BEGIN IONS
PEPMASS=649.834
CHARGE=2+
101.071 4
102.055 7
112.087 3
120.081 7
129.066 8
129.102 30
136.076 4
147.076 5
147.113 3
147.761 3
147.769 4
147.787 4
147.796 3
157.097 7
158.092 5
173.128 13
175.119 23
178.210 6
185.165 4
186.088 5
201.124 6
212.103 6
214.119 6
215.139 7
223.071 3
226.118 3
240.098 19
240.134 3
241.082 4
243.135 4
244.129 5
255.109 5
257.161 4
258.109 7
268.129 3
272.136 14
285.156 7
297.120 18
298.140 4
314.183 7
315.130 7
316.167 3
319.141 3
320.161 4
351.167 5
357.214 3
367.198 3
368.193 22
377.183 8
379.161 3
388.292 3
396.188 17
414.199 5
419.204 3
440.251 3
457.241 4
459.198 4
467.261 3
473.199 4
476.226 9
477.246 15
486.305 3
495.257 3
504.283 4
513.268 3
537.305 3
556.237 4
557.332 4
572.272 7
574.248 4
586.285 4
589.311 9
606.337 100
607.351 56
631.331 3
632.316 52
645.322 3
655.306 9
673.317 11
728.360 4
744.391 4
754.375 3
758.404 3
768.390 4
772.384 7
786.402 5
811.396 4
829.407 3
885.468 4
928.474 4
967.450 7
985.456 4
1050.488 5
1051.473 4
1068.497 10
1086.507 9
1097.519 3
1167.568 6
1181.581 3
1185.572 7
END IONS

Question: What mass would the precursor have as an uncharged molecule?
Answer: Multiplying (m/z − 1.00728) by 2 gives a neutral mass of 1297.653 Da.

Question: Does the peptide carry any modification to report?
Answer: Yes, the peptide has cyclisation to pyroglutamate on the N-terminus.

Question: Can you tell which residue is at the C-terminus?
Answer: Leucine or isoleucine, i.e. L/I.

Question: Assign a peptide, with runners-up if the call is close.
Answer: (pyro)-EQGVVNDKDTVI, confident, 99%

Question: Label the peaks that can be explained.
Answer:
368.19 a4
240.10 b2
297.12 b3
396.19 b4
477.25 b5-H2O
1068.50 b10
967.45 b9
102.06 imm(E)
212.10 a2
1167.57 b11
786.40 y7-H2O
1050.49 b10-H2O
557.33 y5-H2O
101.07 imm(Q)
885.47 y8-H2O
1051.47 b10-NH3
495.26 b5
379.16 b4-NH3
223.07 b2-NH3
467.26 a5

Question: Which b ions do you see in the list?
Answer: b2, b3, b4, b5, b9, b10 and b11.

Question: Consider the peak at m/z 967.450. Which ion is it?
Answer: m/z 967.450 is labelled b9, which refers to the first 9 residues (EQGVVNDKD), charge 1+.